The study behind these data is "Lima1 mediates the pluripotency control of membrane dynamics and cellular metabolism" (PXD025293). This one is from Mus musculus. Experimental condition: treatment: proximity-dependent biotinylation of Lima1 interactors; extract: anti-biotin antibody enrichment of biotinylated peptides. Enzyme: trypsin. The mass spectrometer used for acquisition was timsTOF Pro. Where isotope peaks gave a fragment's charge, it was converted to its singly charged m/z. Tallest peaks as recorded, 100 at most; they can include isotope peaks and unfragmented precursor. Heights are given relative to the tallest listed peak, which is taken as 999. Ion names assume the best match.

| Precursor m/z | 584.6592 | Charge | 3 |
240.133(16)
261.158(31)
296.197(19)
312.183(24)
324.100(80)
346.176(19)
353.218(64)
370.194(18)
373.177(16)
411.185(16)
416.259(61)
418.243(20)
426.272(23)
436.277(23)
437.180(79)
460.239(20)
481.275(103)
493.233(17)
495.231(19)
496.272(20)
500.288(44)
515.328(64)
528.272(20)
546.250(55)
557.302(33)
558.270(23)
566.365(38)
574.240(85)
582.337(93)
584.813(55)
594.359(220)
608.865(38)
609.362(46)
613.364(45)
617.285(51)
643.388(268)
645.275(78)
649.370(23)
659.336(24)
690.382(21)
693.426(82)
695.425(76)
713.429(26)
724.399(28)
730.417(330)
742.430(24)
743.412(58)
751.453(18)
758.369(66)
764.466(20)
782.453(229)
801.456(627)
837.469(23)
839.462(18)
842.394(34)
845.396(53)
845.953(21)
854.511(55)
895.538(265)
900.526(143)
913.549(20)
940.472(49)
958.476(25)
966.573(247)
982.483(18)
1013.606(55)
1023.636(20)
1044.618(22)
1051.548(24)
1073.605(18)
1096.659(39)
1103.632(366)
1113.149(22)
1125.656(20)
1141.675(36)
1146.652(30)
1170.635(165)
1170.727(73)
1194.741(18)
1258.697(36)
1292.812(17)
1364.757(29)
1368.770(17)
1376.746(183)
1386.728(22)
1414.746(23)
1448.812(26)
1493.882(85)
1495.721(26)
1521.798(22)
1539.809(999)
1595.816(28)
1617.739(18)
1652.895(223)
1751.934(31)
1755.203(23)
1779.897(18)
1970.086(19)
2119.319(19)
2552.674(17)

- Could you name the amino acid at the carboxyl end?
  Arginine [R].

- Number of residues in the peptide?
  Length: 14 residues.

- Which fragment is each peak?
  261.158 (LF internal) | 324.100 (YC(cam) internal) | 418.243 (y3-NH3) | 574.240 (YC(cam)IH internal) | 582.337 (y4) | 608.865 (y10++) | 609.362 (y10++ isotope) | 695.425 (y5) | 782.453 (y6) | 895.538 (y7) | 966.573 (y8) | 1103.632 (y9) | 1170.635 (b10) | 1376.746 (y11) | 1521.798 (y12-H2O) | 1539.809 (y12) | 1652.895 (y13)

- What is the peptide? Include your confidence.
  VIYC(cam)IHALSLFLFR - 0.99

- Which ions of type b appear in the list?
  b10.